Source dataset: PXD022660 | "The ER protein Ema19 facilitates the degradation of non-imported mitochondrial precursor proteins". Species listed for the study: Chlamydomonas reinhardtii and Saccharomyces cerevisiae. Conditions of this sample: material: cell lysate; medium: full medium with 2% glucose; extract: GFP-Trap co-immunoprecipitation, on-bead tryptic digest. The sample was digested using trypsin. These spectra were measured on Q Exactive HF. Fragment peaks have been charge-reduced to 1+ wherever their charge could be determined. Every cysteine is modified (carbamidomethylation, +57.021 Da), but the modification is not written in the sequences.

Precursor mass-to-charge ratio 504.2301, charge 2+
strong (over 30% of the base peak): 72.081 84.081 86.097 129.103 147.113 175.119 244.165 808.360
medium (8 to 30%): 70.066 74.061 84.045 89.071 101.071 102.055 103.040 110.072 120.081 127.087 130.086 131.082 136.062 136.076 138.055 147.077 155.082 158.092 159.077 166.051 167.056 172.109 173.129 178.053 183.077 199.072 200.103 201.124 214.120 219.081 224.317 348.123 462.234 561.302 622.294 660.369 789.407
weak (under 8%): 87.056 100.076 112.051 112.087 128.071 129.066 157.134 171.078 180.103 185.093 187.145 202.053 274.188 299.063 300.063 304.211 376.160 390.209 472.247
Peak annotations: 74.061 = imm. T, 84.045 = imm. E-H2O, 101.071 = imm. Q, 102.055 = imm. E, 112.087 = imm. R-NH3, 158.092 = y1-NH3, 172.109 = a2, 175.119 = y1, 183.077 = b2-NH3, 200.103 = b2, 376.160 = y2-NH3, 622.294 = y4, 808.360 = y6
Sequence: AQGETQW[Dioxidation]R
Posterior probability: 0.40
Not ruled out: another sequence or form 0.60
Neutral mass: 1006.446 Da